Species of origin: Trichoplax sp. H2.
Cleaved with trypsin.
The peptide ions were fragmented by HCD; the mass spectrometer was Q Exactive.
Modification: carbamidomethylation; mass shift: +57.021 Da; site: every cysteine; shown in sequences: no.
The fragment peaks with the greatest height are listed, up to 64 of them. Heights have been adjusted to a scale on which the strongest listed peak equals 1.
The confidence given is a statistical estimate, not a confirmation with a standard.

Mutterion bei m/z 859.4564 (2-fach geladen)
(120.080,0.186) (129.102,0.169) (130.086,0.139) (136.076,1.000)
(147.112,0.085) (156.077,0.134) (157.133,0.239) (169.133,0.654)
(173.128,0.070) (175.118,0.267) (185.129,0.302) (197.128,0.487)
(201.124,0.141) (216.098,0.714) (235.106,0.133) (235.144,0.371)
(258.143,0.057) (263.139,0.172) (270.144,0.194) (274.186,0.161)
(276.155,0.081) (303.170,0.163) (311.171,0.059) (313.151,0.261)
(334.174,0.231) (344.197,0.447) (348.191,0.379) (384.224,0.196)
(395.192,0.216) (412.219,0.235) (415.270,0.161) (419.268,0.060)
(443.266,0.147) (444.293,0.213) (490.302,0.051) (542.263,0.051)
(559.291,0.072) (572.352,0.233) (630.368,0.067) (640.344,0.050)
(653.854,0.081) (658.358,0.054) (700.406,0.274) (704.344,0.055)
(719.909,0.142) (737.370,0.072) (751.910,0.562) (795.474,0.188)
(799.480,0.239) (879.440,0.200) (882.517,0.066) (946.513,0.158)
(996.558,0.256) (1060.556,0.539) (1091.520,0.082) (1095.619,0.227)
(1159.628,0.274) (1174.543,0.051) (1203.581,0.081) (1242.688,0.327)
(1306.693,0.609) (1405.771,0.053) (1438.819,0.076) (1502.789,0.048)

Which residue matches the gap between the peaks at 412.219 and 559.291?
For a gap of 147.072, the match is phenylalanine (F), with residue mass 147.068.

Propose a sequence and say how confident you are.
TNPVFVNM[Oxidation]VQQGLVR, very high

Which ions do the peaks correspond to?
175.118	y1
274.186	y2
444.293	y4
572.352	y5
700.406	y6
799.480	y7
946.513	y8
1060.556	y9
1159.628	y10
1306.693	y11
653.854	y11++
1405.771	y12
751.910	y13++
216.098	b2
313.151	b3
412.219	b4
559.291	b5
658.358	b6
882.517	y8-CH4SO
996.558	y9-CH4SO
1242.688	y11-CH4SO
1438.819	y13-CH4SO
719.909	y13-CH4SO++
395.192	b4-NH3
542.263	b5-NH3
640.344	b6-H2O
384.224	a4
169.133	int(PV-CO)
197.128	int(PV)
311.171	int(NPV)
344.197	int(PVF)
443.266	int(PVFV)
704.344	int(PVFVNM[Oxidation])
120.080	Imm-F

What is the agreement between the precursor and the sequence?
m/z calculated: 859.4563. Resulting error: +0.1 ppm.

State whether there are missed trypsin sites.
No missed cleavages.

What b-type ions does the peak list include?
b2, b3, b4, b5 and b6.

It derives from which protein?
Peptidase A1 domain-containing protein (TRIADDRAFT_36922, B3RK44, Trichoplax adhaerens), residues 187 to 201.